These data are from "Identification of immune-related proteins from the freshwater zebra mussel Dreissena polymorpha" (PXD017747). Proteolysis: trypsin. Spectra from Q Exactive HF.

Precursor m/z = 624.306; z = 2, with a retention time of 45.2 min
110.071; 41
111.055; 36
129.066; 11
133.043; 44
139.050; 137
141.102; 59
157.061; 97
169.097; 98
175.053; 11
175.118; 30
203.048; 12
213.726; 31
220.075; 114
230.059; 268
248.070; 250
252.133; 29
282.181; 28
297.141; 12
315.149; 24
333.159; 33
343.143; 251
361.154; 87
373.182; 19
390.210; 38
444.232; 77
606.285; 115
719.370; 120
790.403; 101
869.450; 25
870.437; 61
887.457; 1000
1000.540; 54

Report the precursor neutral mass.
The expression (m/z − 1.00728) × 2 evaluates to 1246.597 Da.

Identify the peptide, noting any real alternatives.
- C[+57.0215]SIPALSENTR | high, 99%

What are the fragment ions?
133.043 -> a1; 141.102 -> internal PA-CO; 169.097 -> internal PA; 175.118 -> y1; 220.075 -> a2; 230.059 -> b2-H2O; 248.070 -> b2; 282.181 -> internal IPA; 333.159 -> a3; 343.143 -> b3-H2O; 361.154 -> b3; 373.182 -> y3-NH3; 390.210 -> y3; 444.232 -> y8++; 606.285 -> y5; 719.370 -> y6; 790.403 -> y7; 869.450 -> y8-H2O; 870.437 -> y8-NH3; 887.457 -> y8; 1000.540 -> y9

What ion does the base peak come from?
At m/z 887.457: y8, corresponding to the last 8 residues (PALSENTR), charge 1+.

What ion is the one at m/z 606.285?
m/z 606.285: y5, the last 5 residues (SENTR), charge 1+.